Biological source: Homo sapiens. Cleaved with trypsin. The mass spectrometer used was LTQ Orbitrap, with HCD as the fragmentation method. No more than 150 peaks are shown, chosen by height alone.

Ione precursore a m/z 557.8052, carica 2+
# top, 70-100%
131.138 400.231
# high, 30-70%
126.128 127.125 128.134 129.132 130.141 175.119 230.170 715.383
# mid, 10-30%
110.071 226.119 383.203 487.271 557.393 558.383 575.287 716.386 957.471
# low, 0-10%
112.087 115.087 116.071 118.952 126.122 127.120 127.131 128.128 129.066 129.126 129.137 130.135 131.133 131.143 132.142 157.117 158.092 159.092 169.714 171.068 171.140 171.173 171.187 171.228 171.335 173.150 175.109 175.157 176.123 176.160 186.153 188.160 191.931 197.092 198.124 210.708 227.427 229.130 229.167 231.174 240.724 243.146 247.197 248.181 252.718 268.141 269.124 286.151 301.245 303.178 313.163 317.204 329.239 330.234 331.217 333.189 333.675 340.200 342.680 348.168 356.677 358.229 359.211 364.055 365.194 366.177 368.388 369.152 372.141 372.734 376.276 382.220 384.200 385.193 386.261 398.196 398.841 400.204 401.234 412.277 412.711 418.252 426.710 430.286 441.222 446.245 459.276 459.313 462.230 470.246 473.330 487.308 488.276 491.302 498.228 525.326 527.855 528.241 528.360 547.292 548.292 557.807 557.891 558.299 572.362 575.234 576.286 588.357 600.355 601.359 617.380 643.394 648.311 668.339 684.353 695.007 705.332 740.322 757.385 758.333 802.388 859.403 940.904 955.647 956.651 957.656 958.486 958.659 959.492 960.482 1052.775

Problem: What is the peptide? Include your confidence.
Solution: [TMT6plex]-QELDPQR
P(correct): 98%
Not ruled out: nothing close

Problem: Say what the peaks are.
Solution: y3 at 400.231, reporter at 131.138, reporter at 128.134, reporter at 127.125, reporter at 129.132, reporter at 126.128, b4 at 715.383, y1 at 175.119, reporter at 130.141, intact tag at 230.170, b2 at 487.271, internal-PQ at 226.119, y3-NH3 at 383.203, b4 isotope at 716.386, y3 isotope at 401.234, b1 at 358.229, b3 at 600.355, y2-NH3 at 286.151, reporter at 130.135, a1 at 330.234, y1-NH3 at 158.092, precursor(2+) at 557.807, reporter at 128.128, a2 at 459.276, reporter at 127.131, y3-H2O at 382.220, y2 at 303.178, Imm-R-NH3 at 112.087, reporter at 129.137, y1 isotope at 176.123, a3 at 572.362, b2 isotope at 488.276, reporter at 126.122, intact tag isotope at 231.174, reporter at 131.143, internal-PQ-CO at 198.124, reporter at 131.133, reporter isotope at 132.142, y6 at 757.385, reporter at 127.120, y4-NH3 at 498.228, b2-NH3 at 470.246, b3 isotope at 601.359, reporter at 129.126

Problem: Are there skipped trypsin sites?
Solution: The peptide contains none.

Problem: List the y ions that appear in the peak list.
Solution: y1, y2, y3 and y6.

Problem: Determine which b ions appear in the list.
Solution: b1, b2, b3 and b4.